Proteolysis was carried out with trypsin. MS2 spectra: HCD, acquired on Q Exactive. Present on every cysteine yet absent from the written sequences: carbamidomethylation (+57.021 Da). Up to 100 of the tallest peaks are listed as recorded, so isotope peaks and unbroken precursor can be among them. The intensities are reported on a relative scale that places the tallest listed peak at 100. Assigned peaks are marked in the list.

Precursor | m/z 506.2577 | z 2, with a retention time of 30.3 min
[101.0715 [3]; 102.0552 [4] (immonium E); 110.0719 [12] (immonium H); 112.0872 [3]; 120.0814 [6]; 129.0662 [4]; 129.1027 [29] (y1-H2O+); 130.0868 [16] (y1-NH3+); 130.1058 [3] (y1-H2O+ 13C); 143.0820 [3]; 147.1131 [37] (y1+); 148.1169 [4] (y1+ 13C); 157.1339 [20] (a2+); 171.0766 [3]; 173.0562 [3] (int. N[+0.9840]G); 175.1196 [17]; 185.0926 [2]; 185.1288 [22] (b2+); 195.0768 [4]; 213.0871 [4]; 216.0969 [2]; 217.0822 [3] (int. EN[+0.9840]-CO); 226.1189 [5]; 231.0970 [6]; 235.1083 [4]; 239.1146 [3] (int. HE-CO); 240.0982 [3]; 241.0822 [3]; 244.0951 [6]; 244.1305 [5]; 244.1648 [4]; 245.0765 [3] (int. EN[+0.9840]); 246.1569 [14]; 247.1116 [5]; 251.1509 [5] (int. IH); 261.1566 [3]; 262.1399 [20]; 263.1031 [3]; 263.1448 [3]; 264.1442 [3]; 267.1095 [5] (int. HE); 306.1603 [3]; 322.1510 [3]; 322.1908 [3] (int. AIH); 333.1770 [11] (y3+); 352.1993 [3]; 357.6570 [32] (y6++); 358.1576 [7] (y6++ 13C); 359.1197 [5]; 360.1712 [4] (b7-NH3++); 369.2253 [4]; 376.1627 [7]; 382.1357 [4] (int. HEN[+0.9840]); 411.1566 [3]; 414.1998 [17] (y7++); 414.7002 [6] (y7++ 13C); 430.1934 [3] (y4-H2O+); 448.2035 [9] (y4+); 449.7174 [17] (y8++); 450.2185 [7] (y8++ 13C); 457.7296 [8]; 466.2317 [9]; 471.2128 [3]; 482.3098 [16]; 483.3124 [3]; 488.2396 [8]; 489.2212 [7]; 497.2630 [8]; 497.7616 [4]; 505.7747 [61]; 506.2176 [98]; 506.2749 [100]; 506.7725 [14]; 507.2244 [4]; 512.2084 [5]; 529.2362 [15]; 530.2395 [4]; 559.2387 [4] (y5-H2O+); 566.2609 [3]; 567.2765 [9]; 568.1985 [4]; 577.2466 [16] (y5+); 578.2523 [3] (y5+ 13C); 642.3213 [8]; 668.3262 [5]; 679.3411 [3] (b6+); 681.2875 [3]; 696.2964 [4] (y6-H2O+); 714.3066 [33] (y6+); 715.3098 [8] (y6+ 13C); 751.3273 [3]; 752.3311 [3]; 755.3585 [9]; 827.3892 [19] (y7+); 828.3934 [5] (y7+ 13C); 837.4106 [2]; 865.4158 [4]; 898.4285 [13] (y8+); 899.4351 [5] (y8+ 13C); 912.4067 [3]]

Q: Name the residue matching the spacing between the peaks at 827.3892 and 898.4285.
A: The match is alanine (A): gap 71.0393, residue mass 71.0371.

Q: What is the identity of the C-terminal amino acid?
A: K = lysine.

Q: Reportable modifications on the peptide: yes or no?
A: Yes, it is modified: deamidation on N6.

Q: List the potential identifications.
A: IAIHEN[+0.9840]GEK [99%]

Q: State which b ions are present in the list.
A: b2 and b6.

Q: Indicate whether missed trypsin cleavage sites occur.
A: It has none.